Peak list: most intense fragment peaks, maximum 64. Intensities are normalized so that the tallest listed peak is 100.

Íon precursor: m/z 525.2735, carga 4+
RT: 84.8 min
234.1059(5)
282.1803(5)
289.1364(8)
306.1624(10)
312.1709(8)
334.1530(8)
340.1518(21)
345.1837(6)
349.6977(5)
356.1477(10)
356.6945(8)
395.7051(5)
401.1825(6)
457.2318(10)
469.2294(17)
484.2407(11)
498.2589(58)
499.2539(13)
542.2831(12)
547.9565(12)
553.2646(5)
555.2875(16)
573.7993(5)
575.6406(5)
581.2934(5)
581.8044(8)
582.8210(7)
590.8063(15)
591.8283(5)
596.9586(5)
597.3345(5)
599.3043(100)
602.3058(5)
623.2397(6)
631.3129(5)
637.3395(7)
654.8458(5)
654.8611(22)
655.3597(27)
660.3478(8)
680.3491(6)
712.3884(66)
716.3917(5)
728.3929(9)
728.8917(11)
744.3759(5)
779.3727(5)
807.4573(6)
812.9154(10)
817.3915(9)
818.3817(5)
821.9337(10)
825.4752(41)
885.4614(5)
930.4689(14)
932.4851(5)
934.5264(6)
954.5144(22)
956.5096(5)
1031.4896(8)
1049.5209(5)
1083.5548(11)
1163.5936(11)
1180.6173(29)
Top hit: EIDVWFKPEEILTWHR [very high, 99%]
Modifications: none | Theoretical neutral mass: 2097.0684 Da | Precursor mass error: -1.6 ppm | Intensity explained: 72% | Bond coverage: 10 of 15
Fragment annotation:
599.3043: y4
712.3884: y5
498.2589: y3
825.4752: y6
1180.6173: y9
655.3597: y10(2+) isotope
654.8611: y10(2+)
954.5144: y7
340.1518: b3-18
469.2294: internal PEEI
590.8063: y9(2+)
499.2539: b8-18(2+)
542.2831: y8(2+)
547.9565: y12(3+)
1083.5548: y8
1163.5936: y9-17
728.8917: y11(2+) isotope
484.2407: internal KPEE
457.2318: b4
812.9154: y12-17(2+)
356.1477: internal PEE
306.1624: internal WF-28
728.3929: y11(2+)
334.1530: internal WF
356.6945: y5(2+)
581.8044: y9-18(2+)
401.1825: internal DVW
807.4573: y6-18
581.2934: y4-18

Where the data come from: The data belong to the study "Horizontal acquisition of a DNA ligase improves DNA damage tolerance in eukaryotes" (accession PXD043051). The sample comes from Adineta vaga. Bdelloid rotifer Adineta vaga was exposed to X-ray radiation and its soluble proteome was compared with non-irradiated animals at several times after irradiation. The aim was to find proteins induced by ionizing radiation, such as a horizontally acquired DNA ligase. Digest: trypsin. Instrument = timsTOF Pro.